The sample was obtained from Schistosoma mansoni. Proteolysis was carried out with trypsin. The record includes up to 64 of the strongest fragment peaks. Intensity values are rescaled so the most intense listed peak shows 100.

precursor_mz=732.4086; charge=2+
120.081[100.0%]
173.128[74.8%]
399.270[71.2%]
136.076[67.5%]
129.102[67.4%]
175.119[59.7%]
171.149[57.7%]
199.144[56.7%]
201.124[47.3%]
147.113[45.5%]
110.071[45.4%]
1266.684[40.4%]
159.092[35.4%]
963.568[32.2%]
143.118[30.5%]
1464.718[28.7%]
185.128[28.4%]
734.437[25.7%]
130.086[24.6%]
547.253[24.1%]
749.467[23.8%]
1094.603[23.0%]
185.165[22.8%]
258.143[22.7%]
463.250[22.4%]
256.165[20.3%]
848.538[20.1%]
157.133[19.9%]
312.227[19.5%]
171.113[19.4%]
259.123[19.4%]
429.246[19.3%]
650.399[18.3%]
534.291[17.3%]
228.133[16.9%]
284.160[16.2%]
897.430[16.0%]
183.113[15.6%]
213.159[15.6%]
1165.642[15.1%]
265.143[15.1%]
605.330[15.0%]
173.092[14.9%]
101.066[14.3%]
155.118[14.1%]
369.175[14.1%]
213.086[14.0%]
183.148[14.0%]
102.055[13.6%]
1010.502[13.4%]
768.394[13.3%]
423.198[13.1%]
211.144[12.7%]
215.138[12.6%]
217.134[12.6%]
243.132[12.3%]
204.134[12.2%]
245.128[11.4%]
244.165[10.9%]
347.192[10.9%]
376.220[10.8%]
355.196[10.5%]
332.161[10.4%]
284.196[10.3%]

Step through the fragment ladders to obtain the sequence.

With m/z 732.4086 and charge 2+, the precursor has a neutral mass of 1462.803 Da.

y ladder (C-terminus first), start = water + proton (19.018):
y1 147.113: +128.095 = K
y3 376.220: +229.107 = a mass that would fit Q + T
y4 463.250: +87.030 = S
y5 534.291: +71.041 = A
y6 605.330: +71.039 = A
y7 768.394: +163.064 = Y
y8 897.430: +129.036 = E
y9 1010.502: +113.072 = L/I
Spacing between the final y ion and MH+: 453.31 = a gap, left open

b series (read from the N-terminus; start 1.007, a proton):
b2 199.144: +198.137 = possibly V + V
b3 312.227: +113.083 = L/I

Joining the ladders at b 312.227 and y 1010.502: 142.09 = possibly A + A

That gives [gap 198.137]L[gap 142.09]LEYAAS[gap 229.107]K; these steps do not settle the rest. I and L are not distinguished.

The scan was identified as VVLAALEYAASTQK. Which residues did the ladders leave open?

198.137 = VV (calculated 198.137)
142.09 = AA (calculated 142.074)
229.107 = TQ (calculated 229.106)
Calculated mass 1462.803 Da; observed 1462.803 Da.

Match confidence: almost certain
Peak annotations:
102.055	imm E
129.102	y1-18
130.086	y1-17
136.076	imm Y
147.113	y1
171.149	a2
199.144	b2
256.165	internal LAA
258.143	y2-17
284.196	internal VLA
312.227	b3
376.220	y3
463.250	y4
534.291	y5
605.330	y6
768.394	y7
897.430	y8
1010.502	y9